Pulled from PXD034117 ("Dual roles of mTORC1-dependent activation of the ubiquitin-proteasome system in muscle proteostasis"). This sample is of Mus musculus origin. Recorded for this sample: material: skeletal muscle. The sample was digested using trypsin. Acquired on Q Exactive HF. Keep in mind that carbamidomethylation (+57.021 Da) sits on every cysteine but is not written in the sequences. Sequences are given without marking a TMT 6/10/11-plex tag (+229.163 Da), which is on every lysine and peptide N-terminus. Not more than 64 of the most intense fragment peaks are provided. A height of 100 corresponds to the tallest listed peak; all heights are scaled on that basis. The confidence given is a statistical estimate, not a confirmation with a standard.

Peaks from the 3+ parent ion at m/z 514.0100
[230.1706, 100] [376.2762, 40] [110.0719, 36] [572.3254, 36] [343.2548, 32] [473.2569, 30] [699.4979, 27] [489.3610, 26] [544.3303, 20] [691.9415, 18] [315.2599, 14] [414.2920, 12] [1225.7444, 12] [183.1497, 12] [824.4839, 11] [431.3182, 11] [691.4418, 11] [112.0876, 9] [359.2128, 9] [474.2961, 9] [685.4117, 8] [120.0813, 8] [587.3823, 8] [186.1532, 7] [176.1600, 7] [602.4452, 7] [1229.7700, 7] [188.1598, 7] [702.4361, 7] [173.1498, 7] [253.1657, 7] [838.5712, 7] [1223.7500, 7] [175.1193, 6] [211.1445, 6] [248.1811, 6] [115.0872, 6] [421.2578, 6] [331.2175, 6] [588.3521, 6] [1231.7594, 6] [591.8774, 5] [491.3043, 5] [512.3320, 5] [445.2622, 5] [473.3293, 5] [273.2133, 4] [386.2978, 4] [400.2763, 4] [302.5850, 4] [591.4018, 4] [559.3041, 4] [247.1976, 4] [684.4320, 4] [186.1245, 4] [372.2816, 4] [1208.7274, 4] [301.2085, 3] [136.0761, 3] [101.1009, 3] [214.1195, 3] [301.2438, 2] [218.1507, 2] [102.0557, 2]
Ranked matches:
1) ENVIRPILK: 90%
Elemental formula: C65[13C]8H128N16[15N]2O17; Precursor error: +10.9 ppm; Share of listed intensity explained: 50%; Bond coverage: 8 of 8; Protein's organism: Mus musculus
Labelled peaks:
102.06	E immonium
112.09	R-NH3 immonium
230.17	whole tag
331.22	a1
359.21	b1
376.28	y1
421.26	b5++
445.26	a2
473.26	b2
489.36	y2
544.33	a3
572.33	b3
591.40	y8++
602.45	y3
685.41	b4
699.50	y4
824.48	b5-NH3
838.57	y5-NH3